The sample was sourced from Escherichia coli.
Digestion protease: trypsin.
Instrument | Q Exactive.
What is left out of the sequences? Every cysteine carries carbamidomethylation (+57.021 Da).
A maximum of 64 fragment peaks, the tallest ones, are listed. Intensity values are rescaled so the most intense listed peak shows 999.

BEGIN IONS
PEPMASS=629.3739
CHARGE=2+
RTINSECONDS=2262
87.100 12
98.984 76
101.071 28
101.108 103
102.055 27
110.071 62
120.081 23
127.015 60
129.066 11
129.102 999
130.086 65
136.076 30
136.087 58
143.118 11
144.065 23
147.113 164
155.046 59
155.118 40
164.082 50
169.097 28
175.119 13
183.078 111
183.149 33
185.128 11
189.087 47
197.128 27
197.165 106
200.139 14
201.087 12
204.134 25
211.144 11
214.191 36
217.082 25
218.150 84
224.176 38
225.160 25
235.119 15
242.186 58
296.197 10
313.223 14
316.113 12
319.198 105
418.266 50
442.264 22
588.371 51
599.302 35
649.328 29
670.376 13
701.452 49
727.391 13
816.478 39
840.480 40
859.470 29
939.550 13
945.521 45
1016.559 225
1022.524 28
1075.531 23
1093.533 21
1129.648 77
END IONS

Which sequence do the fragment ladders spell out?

Precursor m/z 629.3739 at 2+ works out to 1256.733 Da neutral mass.

We read the y series from the C-terminus, starting from water plus a proton (19.018):
y1 147.113: +128.095 = K
y2 218.150: +71.037 = A
y3 319.198: +101.048 = T
y4 418.266: +99.068 = V
y6 588.371: +170.105 = a mass that would fit A + V, or G + L/I
y7 701.452: +113.081 = L/I
y8 816.478: +115.026 = D
y9 945.521: +129.043 = E
y10 1016.559: +71.038 = A
y11 1129.648: +113.089 = L/I
From the last y ion to the whole peptide (MH+): 128.09 = K

b series, read from the N-terminus, beginning at a proton (1.007):
b2 242.186: +241.179 = a mass that would fit K + L/I
b3 313.223: +71.037 = A
b4 442.264: +129.041 = E
b6 670.376: +228.112 = a mass that would fit D + L/I, or E + V, or M + P
b7 727.391: +57.015 = G
b8 840.480: +113.089 = L/I
b9 939.550: +99.070 = V
From the final b ion to the full peptide (MH+, water subtracted): 300.18 = unidentified residues

With a calculated mass of 1256.734 Da, KIAEDLGLVTAK is the matched peptide. The steps do not tell L from I, so the letters chosen there are not shown by the ladders.

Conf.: secure
Fragment assignments: 101.108 = a1, 102.055 = imm. E, 129.102 = y1-H2O, 130.086 = y1-NH3, 147.113 = y1, 200.139 = y2-H2O, 214.191 = a2, 218.150 = y2, 224.176 = b2-H2O, 225.160 = b2-NH3, 242.186 = b2, 296.197 = b3-NH3, 313.223 = b3, 316.113 = int(AED), 319.198 = y3, 418.266 = y4, 442.264 = b4, 588.371 = y6, 670.376 = b6, 701.452 = y7, 727.391 = b7, 816.478 = y8, 840.480 = b8, 939.550 = b9, 945.521 = y9, 1016.559 = y10, 1129.648 = y11